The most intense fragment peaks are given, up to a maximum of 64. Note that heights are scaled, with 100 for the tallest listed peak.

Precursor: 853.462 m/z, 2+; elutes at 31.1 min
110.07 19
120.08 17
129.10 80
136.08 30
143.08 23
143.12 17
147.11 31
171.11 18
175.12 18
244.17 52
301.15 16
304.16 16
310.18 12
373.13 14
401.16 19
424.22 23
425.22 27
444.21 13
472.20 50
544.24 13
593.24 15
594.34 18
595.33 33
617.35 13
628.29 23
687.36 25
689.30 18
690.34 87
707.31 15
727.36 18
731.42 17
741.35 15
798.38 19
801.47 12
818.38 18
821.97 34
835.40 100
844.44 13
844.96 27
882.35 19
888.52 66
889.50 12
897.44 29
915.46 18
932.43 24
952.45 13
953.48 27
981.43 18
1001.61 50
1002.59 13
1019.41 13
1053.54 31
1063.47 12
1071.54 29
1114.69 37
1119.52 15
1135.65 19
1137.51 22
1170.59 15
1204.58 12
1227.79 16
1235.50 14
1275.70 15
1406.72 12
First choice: DINEVKDFSKLIER
Confidence: highly likely
Mods: none; Elemental formula: C75H124N20O25; Bonds covered: 4 of 13; From protein: 3-dehydroquinate synthase (aroB', Q6M1B0); Protein positions: 163-176; Protein's organism: Methanococcus maripaludis; Stretches of unproven order: D1-E4, K6-I12
Interpreted peaks: y1 at 175.12, y2 at 304.16, y9 at 1135.65, b4 at 472.20, a4 at 444.21, precursor-18^2+ at 844.44, precursor-17^2+ at 844.96, F immonium at 120.08

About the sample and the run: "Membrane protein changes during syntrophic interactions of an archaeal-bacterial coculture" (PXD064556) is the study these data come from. The study covers Nitratidesulfovibrio vulgaris str. Hildenborough and Methanococcus maripaludis S2. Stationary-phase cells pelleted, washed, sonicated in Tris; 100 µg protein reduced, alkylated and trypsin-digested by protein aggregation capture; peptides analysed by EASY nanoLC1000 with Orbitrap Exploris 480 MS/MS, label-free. Conditions of this sample: treatment: monoculture; material: whole cells; medium: CCMA medium, anaerobic, 37 °C; time: stationary phase. The protease here was trypsin. Fragment spectra were generated by HCD and measured on Orbitrap Exploris 480.